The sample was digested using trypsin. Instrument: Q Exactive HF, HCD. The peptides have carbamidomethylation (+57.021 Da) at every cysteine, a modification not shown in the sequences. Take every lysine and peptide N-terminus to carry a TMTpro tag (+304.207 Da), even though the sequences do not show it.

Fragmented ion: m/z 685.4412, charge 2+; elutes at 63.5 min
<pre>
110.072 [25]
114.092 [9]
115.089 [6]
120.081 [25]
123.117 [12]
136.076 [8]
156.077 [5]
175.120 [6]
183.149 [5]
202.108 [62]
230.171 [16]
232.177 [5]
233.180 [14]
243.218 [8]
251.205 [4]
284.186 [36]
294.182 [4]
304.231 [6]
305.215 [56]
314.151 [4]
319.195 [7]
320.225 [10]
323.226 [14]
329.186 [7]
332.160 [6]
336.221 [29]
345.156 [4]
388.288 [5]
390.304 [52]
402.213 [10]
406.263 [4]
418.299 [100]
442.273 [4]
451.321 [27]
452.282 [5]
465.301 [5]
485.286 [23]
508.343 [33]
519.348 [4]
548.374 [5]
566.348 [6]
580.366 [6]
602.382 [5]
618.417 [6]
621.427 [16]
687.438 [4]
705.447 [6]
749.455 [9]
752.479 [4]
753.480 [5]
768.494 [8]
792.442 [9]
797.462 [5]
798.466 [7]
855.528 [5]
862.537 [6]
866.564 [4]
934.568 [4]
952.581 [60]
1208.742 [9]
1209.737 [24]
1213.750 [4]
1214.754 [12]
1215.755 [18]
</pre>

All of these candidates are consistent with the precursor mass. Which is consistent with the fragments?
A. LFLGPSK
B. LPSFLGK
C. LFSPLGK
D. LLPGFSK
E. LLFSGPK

LPSFLGK (B).

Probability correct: 99%
Fragment ions: 451.321: y1 +K; 508.343: y2 +G; 621.427: y3 +L; 768.494: y4 +F; 855.528: y5 +S; 952.581: y6 +P; 418.299: b1 +L; 602.382: b3 +PS; 749.455: b4 +F; 862.537: b5 +L; 934.568: y6-H2O; 390.304: a1; 314.151: int PSF-H2O; 332.160: int PSF; 120.081: imm F; 305.215: tag ion